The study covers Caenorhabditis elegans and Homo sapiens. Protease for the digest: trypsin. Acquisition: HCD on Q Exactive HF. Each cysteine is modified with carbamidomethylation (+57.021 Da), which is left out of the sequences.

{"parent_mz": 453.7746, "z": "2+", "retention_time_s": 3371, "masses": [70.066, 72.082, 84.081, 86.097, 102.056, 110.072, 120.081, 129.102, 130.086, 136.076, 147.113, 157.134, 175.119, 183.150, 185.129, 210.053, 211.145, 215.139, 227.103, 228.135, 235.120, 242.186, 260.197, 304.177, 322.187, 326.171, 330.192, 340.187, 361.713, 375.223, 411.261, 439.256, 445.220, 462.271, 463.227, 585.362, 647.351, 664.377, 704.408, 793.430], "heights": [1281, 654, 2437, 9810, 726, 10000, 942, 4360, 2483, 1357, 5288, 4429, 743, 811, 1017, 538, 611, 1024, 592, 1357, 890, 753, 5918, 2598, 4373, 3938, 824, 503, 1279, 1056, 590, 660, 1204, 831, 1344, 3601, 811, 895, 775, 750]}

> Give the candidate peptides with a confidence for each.
AIHPLDLK [secure]

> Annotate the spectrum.
immonium P 70.066
immonium K-NH3 84.081
immonium L/I 86.097
immonium H 110.072
y1-H2O+ 129.102
y1-NH3+ 130.086
y1+ 147.113
a2+ 157.134
internal PL-CO 183.150
b2+ 185.129
internal PL 211.145
internal HP 235.120
y2-H2O+ 242.186
y2+ 260.197
b3-H2O+ 304.177
b3+ 322.187
internal PLD 326.171
y6++ 361.713
y3+ 375.223
internal PLDL 439.256
internal HPLD 463.227
y5+ 585.362
b6+ 647.351
y6-H2O+ 704.408

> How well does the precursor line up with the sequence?
Theory gives m/z 453.7740; the error is then +1.3 ppm.